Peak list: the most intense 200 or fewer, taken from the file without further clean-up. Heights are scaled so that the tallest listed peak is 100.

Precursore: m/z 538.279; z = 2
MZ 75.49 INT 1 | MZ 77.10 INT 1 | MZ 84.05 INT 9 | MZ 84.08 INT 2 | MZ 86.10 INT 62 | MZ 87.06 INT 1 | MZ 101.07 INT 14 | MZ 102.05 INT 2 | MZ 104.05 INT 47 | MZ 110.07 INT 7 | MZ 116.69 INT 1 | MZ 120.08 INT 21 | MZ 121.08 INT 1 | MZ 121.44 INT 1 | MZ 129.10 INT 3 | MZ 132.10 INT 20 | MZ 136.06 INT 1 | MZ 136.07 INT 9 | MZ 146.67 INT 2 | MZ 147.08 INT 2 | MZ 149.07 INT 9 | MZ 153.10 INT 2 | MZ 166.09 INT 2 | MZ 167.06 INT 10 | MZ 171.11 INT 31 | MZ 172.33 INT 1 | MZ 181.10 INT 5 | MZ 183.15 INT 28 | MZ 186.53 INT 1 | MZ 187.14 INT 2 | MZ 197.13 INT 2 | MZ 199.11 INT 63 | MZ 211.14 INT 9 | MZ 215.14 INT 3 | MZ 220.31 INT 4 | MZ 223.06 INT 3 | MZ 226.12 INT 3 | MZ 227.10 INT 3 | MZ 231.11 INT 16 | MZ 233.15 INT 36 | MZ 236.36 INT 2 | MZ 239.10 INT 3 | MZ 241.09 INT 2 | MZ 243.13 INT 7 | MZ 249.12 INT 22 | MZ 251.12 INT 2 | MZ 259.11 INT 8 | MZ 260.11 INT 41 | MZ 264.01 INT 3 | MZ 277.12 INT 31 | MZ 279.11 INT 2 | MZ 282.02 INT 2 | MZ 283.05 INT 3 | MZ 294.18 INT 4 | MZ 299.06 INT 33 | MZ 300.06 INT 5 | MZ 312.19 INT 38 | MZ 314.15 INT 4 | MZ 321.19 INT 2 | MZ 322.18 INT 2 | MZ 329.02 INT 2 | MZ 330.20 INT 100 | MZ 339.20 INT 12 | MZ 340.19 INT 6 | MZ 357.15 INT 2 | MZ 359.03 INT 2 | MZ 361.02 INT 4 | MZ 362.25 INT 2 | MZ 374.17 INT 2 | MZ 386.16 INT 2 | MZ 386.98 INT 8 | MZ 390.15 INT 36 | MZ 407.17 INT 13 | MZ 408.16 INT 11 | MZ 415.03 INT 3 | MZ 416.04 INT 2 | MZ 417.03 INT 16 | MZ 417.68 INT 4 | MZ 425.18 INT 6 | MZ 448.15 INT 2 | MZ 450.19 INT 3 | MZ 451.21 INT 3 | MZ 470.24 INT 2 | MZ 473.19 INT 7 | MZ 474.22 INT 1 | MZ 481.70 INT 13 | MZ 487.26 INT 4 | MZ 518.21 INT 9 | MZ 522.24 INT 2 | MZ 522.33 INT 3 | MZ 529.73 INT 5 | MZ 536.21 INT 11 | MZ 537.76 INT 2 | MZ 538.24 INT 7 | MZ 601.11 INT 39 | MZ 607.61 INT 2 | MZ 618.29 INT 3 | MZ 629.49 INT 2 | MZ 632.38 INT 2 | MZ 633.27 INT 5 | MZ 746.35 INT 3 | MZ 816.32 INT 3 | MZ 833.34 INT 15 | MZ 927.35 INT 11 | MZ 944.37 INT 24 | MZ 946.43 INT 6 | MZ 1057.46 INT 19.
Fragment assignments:
132.10,y1 +I
233.15,y2 +T
330.20,y3 +P
277.12,b2 +EF
408.16,b3 +M
536.21,b4 +Q
633.27,b5 +P
746.35,b6 +I
215.14,y2-H2O
312.19,y3-H2O
522.33,y5-H2O
259.11,b2-H2O
390.15,b3-H2O
518.21,b4-H2O
102.05,a1
249.12,a2
171.11,internal PT-CO
181.10,internal PT-H2O
183.15,internal PI-CO
199.11,internal PT
211.14,internal PI
226.12,internal QP
251.12,internal FM-CO
260.11,internal MQ
279.11,internal FM
339.20,internal QPI
407.17,internal FMQ
470.24,internal MQPI
84.05,imm E-H2O
86.10,imm L/I
101.07,imm Q
104.05,imm M
120.08,imm F
121.08,imm F iso1
Peptide: EFMQPIPTI (high)
Mods: none; Chemical formula: C50H78N10O14S; Intensity explained: 64%; Bond coverage: 7 of 8; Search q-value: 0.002; Protein: E3 ubiquitin-protein ligase TRIM23 (TRIM23, P36406); Precursor neutral mass: 1074.543 Da; Order not shown by the fragments: E1-F2

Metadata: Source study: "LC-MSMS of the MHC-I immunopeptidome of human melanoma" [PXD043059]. The sample under study is from Homo sapiens. Sample details: extract: MHC class I immunoprecipitated peptides. No digest: the peptides were measured without adding a protease. The data come from orbitrap.